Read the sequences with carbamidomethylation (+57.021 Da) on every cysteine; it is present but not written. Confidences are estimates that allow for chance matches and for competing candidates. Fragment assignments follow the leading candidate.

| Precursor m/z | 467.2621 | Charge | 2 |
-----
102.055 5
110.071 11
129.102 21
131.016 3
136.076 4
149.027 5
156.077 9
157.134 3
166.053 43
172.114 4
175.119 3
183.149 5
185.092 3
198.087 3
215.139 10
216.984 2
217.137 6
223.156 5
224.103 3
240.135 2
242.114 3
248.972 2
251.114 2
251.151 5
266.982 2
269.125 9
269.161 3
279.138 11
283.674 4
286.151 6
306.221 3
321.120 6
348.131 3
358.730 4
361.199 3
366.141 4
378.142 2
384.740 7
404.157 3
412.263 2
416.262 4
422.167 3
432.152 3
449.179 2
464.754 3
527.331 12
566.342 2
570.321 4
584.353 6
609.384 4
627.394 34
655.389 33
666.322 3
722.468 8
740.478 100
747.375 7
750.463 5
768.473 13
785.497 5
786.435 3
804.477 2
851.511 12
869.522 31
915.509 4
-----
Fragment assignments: {"y1": 166.05, "y2": 279.14, "y7": 804.48, "b2": 286.15, "b4": 527.33, "b5": 584.35, "b6": 655.39, "b7": 768.47, "b7²⁺": 384.74, "y2-CH4SO": 215.14, "b2-NH3": 269.13, "b5-H2O": 566.34, "b5-H2O²⁺": 283.67, "b7-H2O": 750.46, "a1": 102.06, "a6": 627.39, "a7": 740.48}
ID: ERLKGALM(ox)
Confidence: 0.99
Monoisotopic mass: 932.5113 Da
Mass error: -1.8 ppm
Matched intensity: 56%
Source protein: Matrin-type domain-containing protein (prp-9, Q22469)
Protein's organism: Caenorhabditis elegans
Precursor neutral mass: 932.510 Da
Residues the ladder does not order: L3-K4

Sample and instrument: Taxonomy: Caenorhabditis elegans. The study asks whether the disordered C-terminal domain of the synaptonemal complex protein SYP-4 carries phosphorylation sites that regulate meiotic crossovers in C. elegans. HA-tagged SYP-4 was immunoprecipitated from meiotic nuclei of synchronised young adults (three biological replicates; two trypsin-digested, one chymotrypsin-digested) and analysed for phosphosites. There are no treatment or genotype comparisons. Recorded for this sample: strain: syp-4::ha(ie29); gfp::cosa-1(meIs8); genotype: HA-tagged SYP-4, GFP-tagged COSA-1; material: meiotic nuclei from germline; time: young adult (48 hours after L1); medium: peptone-enriched nematode growth medium with E. coli OP50; treatment: bait: anti-HA antibody (SYP-4::HA); extract: anti-HA immunoprecipitation, in-gel digestion. Protease used: chymotrypsin.